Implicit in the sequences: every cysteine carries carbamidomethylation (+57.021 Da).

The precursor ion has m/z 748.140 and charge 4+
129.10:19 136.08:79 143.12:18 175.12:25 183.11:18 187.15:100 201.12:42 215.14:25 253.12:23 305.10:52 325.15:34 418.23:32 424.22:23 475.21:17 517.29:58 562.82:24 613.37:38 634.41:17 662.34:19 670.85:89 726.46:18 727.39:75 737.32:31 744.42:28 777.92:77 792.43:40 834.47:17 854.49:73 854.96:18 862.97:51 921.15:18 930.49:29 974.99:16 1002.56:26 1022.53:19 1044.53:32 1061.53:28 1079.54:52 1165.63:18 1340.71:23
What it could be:
#1 EVNVYKSEDSLGLTITDNGVGYAFIKR at M+1 (high)
PTMs: none; Chemical formula: C133H210N34O44; Bonds covered: 9 of 26; Source protein: PDZ domain-containing protein GIPC2 (GIPC2, Q8TF65); Position in protein: 117-143; Protein's organism: Homo sapiens; Measured neutral mass: 2988.531 Da (M+1 peak); Residues whose order the peaks leave open: E1-L11, T16-D17, N18-V20, G21-Y22, A23-K26
Identified fragments: 187.15 [LT-CO internal], 670.85 [y12++], 136.08 [immonium Y], 777.92 [y14++], 727.39 [y13++], 854.49 [y7], 862.97 [y16++], 201.12 [a2], 325.15 [b3-H2O], 215.14 [LT internal], 175.12 [y1], 562.82 [y10++], 424.22 [b4-H2O], 1340.71 [y12], 662.34 [y12-NH3++], 834.47 [y15++], 634.41 [y5]

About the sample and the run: In terms of species, the sample is from Homo sapiens. Proteolysis: trypsin. Peptides were fragmented with HCD.